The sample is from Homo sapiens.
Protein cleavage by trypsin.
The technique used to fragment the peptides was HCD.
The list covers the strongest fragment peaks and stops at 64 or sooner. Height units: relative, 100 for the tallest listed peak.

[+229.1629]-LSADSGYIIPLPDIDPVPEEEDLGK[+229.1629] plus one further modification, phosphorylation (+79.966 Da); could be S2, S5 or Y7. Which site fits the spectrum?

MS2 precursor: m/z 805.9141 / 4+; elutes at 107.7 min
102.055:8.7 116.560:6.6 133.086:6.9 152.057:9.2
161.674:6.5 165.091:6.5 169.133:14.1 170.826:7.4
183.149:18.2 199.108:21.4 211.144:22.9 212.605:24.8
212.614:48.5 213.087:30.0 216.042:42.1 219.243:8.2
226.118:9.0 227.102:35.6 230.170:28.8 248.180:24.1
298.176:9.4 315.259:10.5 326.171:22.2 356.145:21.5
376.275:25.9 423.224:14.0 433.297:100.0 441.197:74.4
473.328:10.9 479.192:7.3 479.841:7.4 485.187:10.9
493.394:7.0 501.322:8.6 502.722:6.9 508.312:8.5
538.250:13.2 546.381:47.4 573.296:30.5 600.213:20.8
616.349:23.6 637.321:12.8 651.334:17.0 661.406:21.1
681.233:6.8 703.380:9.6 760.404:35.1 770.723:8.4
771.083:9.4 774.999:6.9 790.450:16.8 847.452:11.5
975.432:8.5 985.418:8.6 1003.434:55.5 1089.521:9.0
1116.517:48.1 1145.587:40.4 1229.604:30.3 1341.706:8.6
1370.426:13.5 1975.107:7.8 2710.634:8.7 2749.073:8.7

The answer is Y7, corresponding to [+229.1629]-LSADSGY[+79.9663]IIPLPDIDPVPEEEDLGK[+229.1629]. Compatible with b5+ at 703.380 and b6+ at 760.404: Y7. Not compatible: S5. Placement on Y7 fits b4+ at 616.349, b5+ at 703.380 and b6+ at 760.404; placement on S2 does not.

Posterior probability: 0.99
Identified fragments:
* 102.055 = imm(E)
* 183.149 = int(IP-CO)
* 199.108 = int(PE-CO)
* 211.144 = int(IP)
* 213.087 = int(PD)
* 216.042 = imm(Y(ph))
* 227.102 = int(PE)
* 230.170 = intact tag
* 315.259 = a1+
* 326.171 = int(LPD)
* 356.145 = int(PEE)
* 376.275 = y1+
* 423.224 = int(PLPD)
* 433.297 = y2+
* 441.197 = int(PDID)
* 473.328 = a3+
* 485.187 = int(PEEE)
* 501.322 = b3+
* 538.250 = int(PDIDP)
* 546.381 = y3+
* 573.296 = y8++
* 600.213 = int(PEEED)
* 616.349 = b4+
* 637.321 = int(PDIDPV)
* 651.334 = int(PLPDID)
* 661.406 = y4+
* 703.380 = b5+
* 760.404 = b6+
* 790.450 = y5+
* 975.432 = a7+
* 985.418 = b7-H2O+
* 1003.434 = b7+
* 1116.517 = b8+
* 1145.587 = y8+
* 1229.604 = b9+
* 1341.706 = y10+